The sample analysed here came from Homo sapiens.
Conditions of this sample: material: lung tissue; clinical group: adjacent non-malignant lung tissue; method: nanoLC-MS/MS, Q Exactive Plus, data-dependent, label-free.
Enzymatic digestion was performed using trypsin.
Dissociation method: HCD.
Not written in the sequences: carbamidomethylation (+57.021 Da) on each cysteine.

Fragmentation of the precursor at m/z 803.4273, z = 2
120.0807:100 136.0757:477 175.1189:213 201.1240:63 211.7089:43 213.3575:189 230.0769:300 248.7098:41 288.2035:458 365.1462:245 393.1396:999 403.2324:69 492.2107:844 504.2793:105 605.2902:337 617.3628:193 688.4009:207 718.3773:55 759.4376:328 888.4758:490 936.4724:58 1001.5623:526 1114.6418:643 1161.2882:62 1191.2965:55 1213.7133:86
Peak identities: 175.1189 -> y1 +R, 288.2035 -> y2 +L, 403.2324 -> y3 +D, 504.2793 -> y4 +T, 617.3628 -> y5 +L, 688.4009 -> y6 +A, 759.4376 -> y7 +A, 888.4758 -> y8 +E, 1001.5623 -> y9 +L, 1114.6418 -> y10 +L, 1213.7133 -> y11 +V, 230.0769 -> b2 +(carb)-GE, 393.1396 -> b3 +Y, 492.2107 -> b4 +V, 605.2902 -> b5 +L, 718.3773 -> b6 +L, 365.1462 -> a3, 136.0757 -> immonium Y
Top candidate: (carb)-GEYVLLEAALTDLR, almost certain
Mods: carbamylation on the N-terminus | Chemical formula: C71H116N18O24 | Calculated mass: 1604.8410 Da | Mass error: -0.6 ppm | Intensity explained: 91% | Backbone bonds with an ion: 12 of 13 | Source protein: Sushi domain-containing protein 2 (SUSD2, Q9UGT4) | Protein positions: 469-482 | Measured neutral mass: 1604.840 Da